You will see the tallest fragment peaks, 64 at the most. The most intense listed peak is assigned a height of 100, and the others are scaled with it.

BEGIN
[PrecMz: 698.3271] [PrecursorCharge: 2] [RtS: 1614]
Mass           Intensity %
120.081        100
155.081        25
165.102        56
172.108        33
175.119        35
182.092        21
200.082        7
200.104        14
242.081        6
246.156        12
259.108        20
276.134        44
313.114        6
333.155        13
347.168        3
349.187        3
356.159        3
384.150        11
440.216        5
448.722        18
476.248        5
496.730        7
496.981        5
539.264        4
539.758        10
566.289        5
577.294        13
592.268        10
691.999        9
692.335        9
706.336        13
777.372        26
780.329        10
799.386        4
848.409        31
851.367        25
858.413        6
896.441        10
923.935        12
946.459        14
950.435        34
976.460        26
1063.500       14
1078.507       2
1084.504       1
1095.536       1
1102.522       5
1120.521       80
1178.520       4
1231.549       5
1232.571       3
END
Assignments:
ion	m/z
y1 +R	175.119
y2 +A	246.156
y4 +TE	476.248
y5 +T	577.294
y6 +E	706.336
y7 +A	777.372
y8 +A	848.409
y10 +GA	976.460
y11 +S	1063.500
y12 +G	1120.521
b2 +FQ	276.134
b3 +G	333.155
y12-H2O	1102.522
y13-NH3	1231.549
b2-NH3	259.108
internal GAA	200.104
immonium F	120.081
Top hit: FQGSGAAAETTEAR
Chance of being right: 99%
PTMs: none | Calculated monoisotopic mass: 1394.6426 Da | Bonds covered: 10 of 13 | Taxon: Mus musculus | Measured neutral mass: 1394.640 Da | Residues the ladder does not order: F1-Q2, G5-A6, T11-E12

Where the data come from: Sample: Mus musculus. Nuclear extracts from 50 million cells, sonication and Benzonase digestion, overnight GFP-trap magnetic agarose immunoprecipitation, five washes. Sample conditions: material: nuclear extract; extract: GFP-trap immunoprecipitate. Digestion enzyme: trypsin. Data were collected with HCD fragmentation on Q Exactive HF-X.